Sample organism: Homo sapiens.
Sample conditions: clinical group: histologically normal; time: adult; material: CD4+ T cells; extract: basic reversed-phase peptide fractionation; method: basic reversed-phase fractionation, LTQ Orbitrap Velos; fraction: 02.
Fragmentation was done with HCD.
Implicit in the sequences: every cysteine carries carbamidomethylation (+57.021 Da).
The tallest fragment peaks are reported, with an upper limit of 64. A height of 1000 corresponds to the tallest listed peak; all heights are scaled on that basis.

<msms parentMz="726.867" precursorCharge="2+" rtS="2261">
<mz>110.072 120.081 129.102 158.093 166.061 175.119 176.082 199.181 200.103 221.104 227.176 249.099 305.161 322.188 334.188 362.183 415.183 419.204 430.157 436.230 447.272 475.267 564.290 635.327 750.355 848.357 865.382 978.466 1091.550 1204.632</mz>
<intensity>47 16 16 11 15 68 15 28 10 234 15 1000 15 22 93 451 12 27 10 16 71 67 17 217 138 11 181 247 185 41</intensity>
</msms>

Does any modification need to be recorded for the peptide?
Yes. Modification entry: cyclisation to pyroglutamate on the N-terminus.

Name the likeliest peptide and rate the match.
(-17.03)-QHIIIDDAQNFR [firm, 99%]

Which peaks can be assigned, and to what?
imm. H (110.072); imm. F (120.081); y1-NH3 (158.093); y1 (175.119); II-CO internal (199.181); AQ internal (200.103); a2 (221.104); II internal (227.176); b2 (249.099); y2-NH3 (305.161); y2 (322.188); a3 (334.188); b3 (362.183); IDDA internal (415.183); y3-NH3 (419.204); DDAQ internal (430.157); y3 (436.230); a4 (447.272); b4 (475.267); y4 (564.290); y5 (635.327); y6 (750.355); y7-NH3 (848.357); y7 (865.382); y8 (978.466); y9 (1091.550); y10 (1204.632)